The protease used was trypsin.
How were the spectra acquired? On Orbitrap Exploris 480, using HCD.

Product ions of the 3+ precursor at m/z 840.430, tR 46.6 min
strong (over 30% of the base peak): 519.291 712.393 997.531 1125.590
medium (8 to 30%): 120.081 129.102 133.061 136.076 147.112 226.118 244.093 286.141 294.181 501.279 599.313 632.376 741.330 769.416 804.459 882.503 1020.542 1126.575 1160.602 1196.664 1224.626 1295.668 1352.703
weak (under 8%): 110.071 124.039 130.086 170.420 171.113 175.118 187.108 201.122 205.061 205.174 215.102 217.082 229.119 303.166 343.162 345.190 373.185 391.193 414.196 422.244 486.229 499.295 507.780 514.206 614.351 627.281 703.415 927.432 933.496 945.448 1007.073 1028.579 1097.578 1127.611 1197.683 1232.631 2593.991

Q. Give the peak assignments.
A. {"F immonium": 120.081, "y1-H2O": 129.102, "y1-NH3": 130.086, "y1": 147.112, "IG internal": 171.113, "a2": 187.108, "LD-CO internal": 201.122, "b2": 215.102, "SE internal": 217.082, "PGA internal": 226.118, "LD internal": 229.119, "DQ internal": 244.093, "GLD internal": 286.141, "y2": 294.181, "DQV internal": 343.162, "PGAF internal": 373.185, "GLDQ internal": 414.196, "y4": 422.244, "b4": 486.229, "y5": 519.291, "b5": 599.313, "y6": 632.376, "y7": 703.415, "b6": 712.393, "b7": 769.416, "y8": 804.459, "b8": 882.503, "y9": 933.496, "b9": 997.531, "y10": 1020.542, "b10": 1125.590, "b13": 1352.703}

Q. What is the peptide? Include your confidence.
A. DVDRIIGLDQVAGM(ox)SETALPGAFK, near certain

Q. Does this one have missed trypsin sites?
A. Uncut after R4; total 1.

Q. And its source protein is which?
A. Myosin-9 (MYH9, P35579), residues 614 to 637.

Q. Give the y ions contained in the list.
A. y1, y2, y4, y5, y6, y7, y8, y9 and y10.